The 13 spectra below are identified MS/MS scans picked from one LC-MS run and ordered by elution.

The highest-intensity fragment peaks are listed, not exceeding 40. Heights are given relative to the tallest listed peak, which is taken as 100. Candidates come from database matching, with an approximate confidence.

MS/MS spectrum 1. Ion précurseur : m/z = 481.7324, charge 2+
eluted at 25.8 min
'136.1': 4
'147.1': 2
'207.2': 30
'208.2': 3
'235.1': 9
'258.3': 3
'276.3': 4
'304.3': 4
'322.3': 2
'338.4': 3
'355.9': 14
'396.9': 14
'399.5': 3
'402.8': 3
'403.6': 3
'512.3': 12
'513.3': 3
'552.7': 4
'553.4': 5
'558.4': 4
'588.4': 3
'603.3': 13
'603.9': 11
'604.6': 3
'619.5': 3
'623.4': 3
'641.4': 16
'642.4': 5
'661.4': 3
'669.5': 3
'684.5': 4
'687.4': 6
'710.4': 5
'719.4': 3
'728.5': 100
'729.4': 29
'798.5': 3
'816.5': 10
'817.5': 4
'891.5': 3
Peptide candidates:
- AYSEHVEK	0.99
Molecular formula: C42H63N11O15 | Error: -0.3 ppm | Share of listed intensity explained: 78% | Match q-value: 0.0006 | Precursor neutral mass: 961.450 Da
Peak labels: 136.1: Imm-Y, 147.1: y1, 207.2: a2, 235.1: b2, 258.3: y2-H2O, 276.3: y2, 304.3: b3-H2O, 322.3: b3, 355.9: y6-H2O^2, 512.3: y4, 513.3: y4 M+1, 588.4: b5, 623.4: y5-H2O, 641.4: y5, 642.4: y5 M+1, 669.5: b6-H2O, 687.4: b6, 710.4: y6-H2O, 728.5: y6, 729.4: y6 M+1, 798.5: b7-H2O, 816.5: b7, 817.5: b7 M+1, 891.5: y7

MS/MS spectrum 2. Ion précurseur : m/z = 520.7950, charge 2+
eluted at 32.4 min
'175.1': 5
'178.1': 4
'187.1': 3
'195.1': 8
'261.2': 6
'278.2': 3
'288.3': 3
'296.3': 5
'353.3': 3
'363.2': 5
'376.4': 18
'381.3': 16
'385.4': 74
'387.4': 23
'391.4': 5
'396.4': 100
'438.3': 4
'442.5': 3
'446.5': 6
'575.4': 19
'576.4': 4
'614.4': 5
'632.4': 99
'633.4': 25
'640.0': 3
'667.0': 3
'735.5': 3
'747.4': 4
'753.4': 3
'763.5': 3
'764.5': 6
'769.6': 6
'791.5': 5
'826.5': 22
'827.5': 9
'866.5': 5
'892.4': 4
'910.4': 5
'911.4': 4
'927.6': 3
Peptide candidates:
- ITGHGTSVIR	0.99
Molecular formula: C44H77N15O14 | Error: -1.9 ppm | Share of listed intensity explained: 66% | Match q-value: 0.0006 | Precursor neutral mass: 1039.575 Da
Peak labels: 175.1: y1, 187.1: a2, 376.4: y7-H2O^2, 381.3: a4, 385.4: y7^2, 387.4: y3, 391.4: b4-H2O, 438.3: a5, 575.4: y5, 576.4: y5 M+1, 614.4: y6-H2O, 632.4: y6, 633.4: y6 M+1, 735.5: b8-H2O, 753.4: b8, 769.6: y7, 826.5: y8, 827.5: y8 M+1, 866.5: b9, 927.6: y9

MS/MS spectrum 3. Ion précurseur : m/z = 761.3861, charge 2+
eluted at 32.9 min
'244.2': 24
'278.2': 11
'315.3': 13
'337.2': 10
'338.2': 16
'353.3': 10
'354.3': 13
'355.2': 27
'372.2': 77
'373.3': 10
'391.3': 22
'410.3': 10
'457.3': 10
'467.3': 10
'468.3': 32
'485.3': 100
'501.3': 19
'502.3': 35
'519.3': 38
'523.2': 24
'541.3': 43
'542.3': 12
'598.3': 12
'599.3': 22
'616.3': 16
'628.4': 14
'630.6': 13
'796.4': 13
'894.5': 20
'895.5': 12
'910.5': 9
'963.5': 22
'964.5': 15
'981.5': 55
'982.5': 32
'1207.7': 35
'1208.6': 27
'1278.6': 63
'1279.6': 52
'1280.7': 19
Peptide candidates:
- APTGERNPASPEAPK	0.99
Molecular formula: C64H104N20O23 | Error: -0.4 ppm | Share of listed intensity explained: 45% | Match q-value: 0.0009 | Precursor neutral mass: 1520.758 Da
Peak labels: 244.2: y2, 315.3: y3, 541.3: y5, 542.3: y5 M+1, 598.3: y11^2, 628.4: y6, 796.4: y8, 894.5: b9, 895.5: b9 M+1, 910.5: y9, 963.5: b10-H2O, 981.5: b10, 982.5: b10 M+1, 1207.7: b12, 1208.6: b12 M+1, 1278.6: b13, 1279.6: b13 M+1

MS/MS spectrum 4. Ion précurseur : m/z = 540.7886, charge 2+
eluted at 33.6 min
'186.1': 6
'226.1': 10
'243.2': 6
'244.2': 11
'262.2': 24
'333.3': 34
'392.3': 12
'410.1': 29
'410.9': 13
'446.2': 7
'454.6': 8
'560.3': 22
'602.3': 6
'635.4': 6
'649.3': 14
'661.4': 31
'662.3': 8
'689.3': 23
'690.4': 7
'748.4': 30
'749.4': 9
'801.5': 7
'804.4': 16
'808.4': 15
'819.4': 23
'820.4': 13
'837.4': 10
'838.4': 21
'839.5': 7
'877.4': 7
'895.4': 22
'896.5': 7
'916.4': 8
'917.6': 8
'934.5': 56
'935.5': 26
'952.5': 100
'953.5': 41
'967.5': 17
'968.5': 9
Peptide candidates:
- KGSFTGAVADK	0.99
Molecular formula: C47H77N13O16 | Error: +1.4 ppm | Share of listed intensity explained: 69% | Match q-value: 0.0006 | Precursor neutral mass: 1079.563 Da
Peak labels: 186.1: b2, 243.2: y5-H2O^2, 244.2: y2-H2O, 262.2: y2, 333.3: y3, 392.3: a4, 560.3: y6, 649.3: b7, 661.4: y7, 662.3: y7 M+1, 748.4: b8, 749.4: b8 M+1, 801.5: b9-H2O, 808.4: y8, 819.4: b9, 820.4: b9 M+1, 877.4: y9-H2O, 895.4: y9, 896.5: y9 M+1, 916.4: b10-H2O, 934.5: b10, 952.5: y10, 953.5: y10 M+1

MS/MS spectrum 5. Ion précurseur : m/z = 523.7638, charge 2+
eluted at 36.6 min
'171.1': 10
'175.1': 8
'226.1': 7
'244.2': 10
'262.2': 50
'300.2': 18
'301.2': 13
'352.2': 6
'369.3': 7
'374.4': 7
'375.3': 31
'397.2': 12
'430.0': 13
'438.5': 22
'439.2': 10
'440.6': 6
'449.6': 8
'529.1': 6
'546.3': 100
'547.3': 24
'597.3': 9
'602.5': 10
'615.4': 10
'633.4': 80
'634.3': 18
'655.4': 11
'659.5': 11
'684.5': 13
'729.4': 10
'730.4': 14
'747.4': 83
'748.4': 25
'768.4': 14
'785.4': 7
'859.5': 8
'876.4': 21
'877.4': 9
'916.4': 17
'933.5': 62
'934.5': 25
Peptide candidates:
- IGENSGNISR	0.99
Molecular formula: C41H71N15O17 | Error: -2.1 ppm | Share of listed intensity explained: 83% | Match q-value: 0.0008 | Precursor neutral mass: 1045.513 Da
Peak labels: 171.1: b2, 175.1: y1, 244.2: y2-H2O, 262.2: y2, 300.2: b3, 374.4: y7^2, 375.3: y3, 397.2: b4-NH3, 546.3: y5, 547.3: y5 M+1, 615.4: y6-H2O, 633.4: y6, 634.3: y6 M+1, 655.4: b7-NH3, 729.4: y7-H2O, 730.4: y7-NH3, 747.4: y7, 748.4: y7 M+1, 768.4: b8-NH3, 785.4: b8, 859.5: y8-NH3, 876.4: y8, 877.4: y8 M+1, 916.4: y9-NH3, 933.5: y9, 934.5: y9 M+1

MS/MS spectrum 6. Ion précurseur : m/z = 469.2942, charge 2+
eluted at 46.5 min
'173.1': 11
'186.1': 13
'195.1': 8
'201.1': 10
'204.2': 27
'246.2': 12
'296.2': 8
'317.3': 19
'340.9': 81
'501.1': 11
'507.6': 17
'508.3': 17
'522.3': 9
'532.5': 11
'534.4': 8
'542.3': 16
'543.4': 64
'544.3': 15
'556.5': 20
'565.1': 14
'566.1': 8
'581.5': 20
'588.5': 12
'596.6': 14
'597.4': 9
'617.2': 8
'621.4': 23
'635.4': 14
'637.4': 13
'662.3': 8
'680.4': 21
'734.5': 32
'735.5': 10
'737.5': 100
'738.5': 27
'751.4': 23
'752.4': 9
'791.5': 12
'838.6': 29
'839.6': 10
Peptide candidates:
- VTGHLLIGK	0.99
Molecular formula: C43H76N12O11 | Error: -1.9 ppm | Share of listed intensity explained: 64% | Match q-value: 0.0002 | Precursor neutral mass: 936.574 Da
Peak labels: 173.1: a2, 186.1: y2-H2O, 201.1: b2, 204.2: y2, 317.3: y3, 340.9: y6^2, 543.4: y5, 544.3: y5 M+1, 621.4: b6, 662.3: y6-H2O, 680.4: y6, 734.5: b7, 735.5: b7 M+1, 737.5: y7, 738.5: y7 M+1, 791.5: b8, 838.6: y8, 839.6: y8 M+1

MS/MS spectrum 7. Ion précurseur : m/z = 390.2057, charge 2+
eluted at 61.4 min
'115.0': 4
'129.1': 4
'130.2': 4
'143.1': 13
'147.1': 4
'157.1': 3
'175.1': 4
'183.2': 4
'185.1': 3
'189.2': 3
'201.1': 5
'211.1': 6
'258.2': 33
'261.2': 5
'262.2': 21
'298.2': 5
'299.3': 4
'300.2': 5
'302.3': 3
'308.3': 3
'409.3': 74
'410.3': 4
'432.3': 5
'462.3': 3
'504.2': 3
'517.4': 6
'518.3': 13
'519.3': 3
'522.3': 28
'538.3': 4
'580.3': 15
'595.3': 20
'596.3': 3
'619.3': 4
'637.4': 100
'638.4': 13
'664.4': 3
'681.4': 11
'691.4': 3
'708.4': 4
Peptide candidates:
- AADLFSR	0.99
Molecular formula: C34H54N10O11 | Error: -0.6 ppm | Share of listed intensity explained: 71% | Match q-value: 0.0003 | Precursor neutral mass: 778.397 Da
Peak labels: 115.0: a2, 143.1: b2, 157.1: y1-H2O, 175.1: y1, 258.2: b3, 262.2: y2, 409.3: y3, 410.3: y3 M+1, 518.3: b5, 519.3: b5 M+1, 522.3: y4, 619.3: y5-H2O, 637.4: y5, 638.4: y5 M+1, 691.4: y6-NH3, 708.4: y6

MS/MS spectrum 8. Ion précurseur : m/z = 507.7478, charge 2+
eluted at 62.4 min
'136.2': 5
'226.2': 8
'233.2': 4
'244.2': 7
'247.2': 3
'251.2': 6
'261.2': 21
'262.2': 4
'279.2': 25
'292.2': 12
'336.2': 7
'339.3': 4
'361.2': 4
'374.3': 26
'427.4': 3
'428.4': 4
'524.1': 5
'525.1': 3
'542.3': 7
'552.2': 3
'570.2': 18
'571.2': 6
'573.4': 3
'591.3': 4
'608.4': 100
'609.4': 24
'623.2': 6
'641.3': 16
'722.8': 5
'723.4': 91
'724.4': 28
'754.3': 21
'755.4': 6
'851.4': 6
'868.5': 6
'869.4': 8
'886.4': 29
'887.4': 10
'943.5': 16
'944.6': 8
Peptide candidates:
- AGYDYALNK	0.99
Molecular formula: C46H67N11O15 | Error: -0.8 ppm | Share of listed intensity explained: 85% | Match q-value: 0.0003 | Precursor neutral mass: 1013.481 Da
Peak labels: 136.2: Imm-Y, 244.2: y2-NH3, 261.2: y2, 292.2: b3, 374.3: y3, 427.4: y4-H2O, 428.4: y4-NH3, 542.3: a5, 552.2: b5-H2O, 570.2: b5, 571.2: b5 M+1, 591.3: y5-NH3, 608.4: y5, 609.4: y5 M+1, 623.2: b6-H2O, 641.3: b6, 723.4: y6, 724.4: y6 M+1, 754.3: b7, 755.4: b7 M+1, 851.4: b8-NH3, 869.4: y7-NH3, 886.4: y7, 887.4: y7 M+1, 943.5: y8, 944.6: y8 M+1

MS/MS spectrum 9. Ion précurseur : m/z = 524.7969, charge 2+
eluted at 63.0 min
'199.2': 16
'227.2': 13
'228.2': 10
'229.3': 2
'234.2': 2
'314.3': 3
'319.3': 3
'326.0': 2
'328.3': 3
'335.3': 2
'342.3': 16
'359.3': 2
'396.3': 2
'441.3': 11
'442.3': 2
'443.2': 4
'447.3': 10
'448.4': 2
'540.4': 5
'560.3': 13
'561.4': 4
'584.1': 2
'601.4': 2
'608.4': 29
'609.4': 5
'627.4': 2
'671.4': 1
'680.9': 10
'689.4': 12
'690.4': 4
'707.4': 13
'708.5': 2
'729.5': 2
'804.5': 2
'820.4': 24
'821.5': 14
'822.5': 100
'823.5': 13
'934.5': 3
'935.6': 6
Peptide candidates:
- IIDVVSSTSK	0.99
Molecular formula: C45H81N11O17 | Error: -1.9 ppm | Share of listed intensity explained: 67% | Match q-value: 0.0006 | Precursor neutral mass: 1047.579 Da
Peak labels: 199.2: a2, 227.2: b2, 234.2: y2, 314.3: a3, 335.3: y3, 342.3: b3, 441.3: b4, 442.3: b4 M+1, 540.4: b5, 608.4: y6, 627.4: b6, 689.4: y7-H2O, 707.4: y7, 708.5: y7 M+1, 804.5: y8-H2O, 822.5: y8, 823.5: y8 M+1, 935.6: y9

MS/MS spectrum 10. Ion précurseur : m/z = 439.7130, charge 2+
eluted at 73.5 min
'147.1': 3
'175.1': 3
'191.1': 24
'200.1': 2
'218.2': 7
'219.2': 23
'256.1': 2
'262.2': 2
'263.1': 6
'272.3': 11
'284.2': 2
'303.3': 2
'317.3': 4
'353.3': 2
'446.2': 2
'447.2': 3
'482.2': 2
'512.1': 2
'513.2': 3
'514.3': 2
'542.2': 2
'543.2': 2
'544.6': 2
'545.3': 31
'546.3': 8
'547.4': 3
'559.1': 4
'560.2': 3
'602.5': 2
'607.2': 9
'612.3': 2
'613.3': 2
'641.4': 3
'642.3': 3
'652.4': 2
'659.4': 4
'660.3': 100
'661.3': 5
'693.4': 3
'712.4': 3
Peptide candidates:
- AFDLC(cam)PR	0.99
Molecular formula: C38H59N11O11S | Error: -0.2 ppm | Share of listed intensity explained: 74% | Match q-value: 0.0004 | Precursor neutral mass: 877.411 Da
Peak labels: 175.1: y1, 191.1: a2, 219.2: b2, 272.3: y2, 447.2: b4, 545.3: y4, 546.3: y4 M+1, 607.2: b5, 642.3: y5-H2O, 660.3: y5, 661.3: y5 M+1

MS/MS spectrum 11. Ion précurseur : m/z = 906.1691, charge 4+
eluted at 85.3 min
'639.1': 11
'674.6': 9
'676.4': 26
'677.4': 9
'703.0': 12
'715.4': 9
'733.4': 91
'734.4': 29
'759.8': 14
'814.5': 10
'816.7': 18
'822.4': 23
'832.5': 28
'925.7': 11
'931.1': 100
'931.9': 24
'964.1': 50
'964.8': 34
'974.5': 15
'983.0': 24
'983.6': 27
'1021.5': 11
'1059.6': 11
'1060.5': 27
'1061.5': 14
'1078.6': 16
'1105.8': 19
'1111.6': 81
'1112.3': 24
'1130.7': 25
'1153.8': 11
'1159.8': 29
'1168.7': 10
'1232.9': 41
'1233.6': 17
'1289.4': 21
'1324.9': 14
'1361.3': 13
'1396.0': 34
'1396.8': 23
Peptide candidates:
- NYHTSGTNNAPPNSADDNHGTAVAGLAAAVGDNGVGSK	0.90
Molecular formula: C148H229N49O58 | Error: -0.1 ppm | Share of listed intensity explained: 60% | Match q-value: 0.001 | Precursor neutral mass: 3620.647 Da
Peak labels: 676.4: y7, 677.4: y7 M+1, 715.4: y8-H2O, 733.4: y8, 734.4: y8 M+1, 822.4: b25^3 or y27^3, 832.5: y9, 931.1: b29^3, 964.1: b30^3, 974.5: y11, 1021.5: b32^3, 1060.5: b10, 1061.5: b10 M+1, 1111.6: b35^3, 1168.7: b23^2, 1233.6: y27^2, 1289.4: b26^2, 1324.9: b27^2, 1396.0: b29^2

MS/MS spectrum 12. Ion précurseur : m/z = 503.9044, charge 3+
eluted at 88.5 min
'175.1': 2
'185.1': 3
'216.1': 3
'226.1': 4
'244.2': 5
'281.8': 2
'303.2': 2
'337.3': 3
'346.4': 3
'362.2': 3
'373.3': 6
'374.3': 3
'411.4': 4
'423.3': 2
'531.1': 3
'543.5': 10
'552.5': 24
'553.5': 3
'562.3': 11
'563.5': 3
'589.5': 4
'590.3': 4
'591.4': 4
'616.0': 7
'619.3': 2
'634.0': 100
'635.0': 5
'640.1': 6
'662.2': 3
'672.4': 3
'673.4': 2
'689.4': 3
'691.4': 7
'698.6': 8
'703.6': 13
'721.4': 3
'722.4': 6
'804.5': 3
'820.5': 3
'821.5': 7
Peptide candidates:
- NEYEAVLESYHR	0.99
Molecular formula: C66H96N18O23 | Error: +1.2 ppm | Share of listed intensity explained: 61% | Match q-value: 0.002 | Precursor neutral mass: 1508.691 Da
Peak labels: 175.1: y1, 216.1: a2, 226.1: b2-H2O, 244.2: b2, 543.5: y9-H2O^2, 552.5: y9^2, 562.3: y4, 563.5: y4 M+1, 634.0: y10^2, 691.4: y5, 698.6: y11^2, 804.5: y6

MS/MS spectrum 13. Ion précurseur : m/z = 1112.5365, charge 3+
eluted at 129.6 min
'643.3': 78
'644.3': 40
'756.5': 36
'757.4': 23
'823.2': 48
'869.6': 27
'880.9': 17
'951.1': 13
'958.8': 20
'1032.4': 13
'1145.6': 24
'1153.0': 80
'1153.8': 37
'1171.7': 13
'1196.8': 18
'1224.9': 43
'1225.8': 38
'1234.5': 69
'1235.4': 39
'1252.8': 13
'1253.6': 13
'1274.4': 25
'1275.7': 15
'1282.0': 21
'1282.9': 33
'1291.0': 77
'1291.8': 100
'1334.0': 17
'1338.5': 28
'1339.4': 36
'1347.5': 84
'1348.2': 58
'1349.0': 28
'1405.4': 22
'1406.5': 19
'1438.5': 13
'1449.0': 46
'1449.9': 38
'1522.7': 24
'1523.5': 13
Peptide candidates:
- EYFSDLNYTLSNEDTRIEFELLPEGANR	0.90
Molecular formula: C147H219N37O52 | Error: +7.4 ppm | Share of listed intensity explained: 50% | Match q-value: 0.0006 | Precursor neutral mass: 3334.588 Da
Peak labels: 643.3: y6, 644.3: y6 M+1, 756.5: y7, 757.4: y7 M+1, 823.2: y14^2 or y21^3, 869.6: y8, 880.9: y15^2, 1032.4: b8, 1145.6: y10, 1153.0: y20^2, 1234.5: y21^2 or b20^2, 1291.0: y22^2 or b21^2, 1347.5: b22^2 or y23^2, 1405.4: y24^2, 1449.0: y25^2, 1522.7: y26^2

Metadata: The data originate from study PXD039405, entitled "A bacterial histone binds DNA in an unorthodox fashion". Conditions of this sample: organism: Bdellovibrio bacteriovorus; material: cells; extract: sucrose gradient top fraction (soluble cytosolic proteins); method: LTQ Orbitrap Velos, CID, 120 min stepped gradient. Proteolysis was carried out with trypsin. The fragments were produced by CID. The fragment scans are low resolution (about ±0.5 m/z).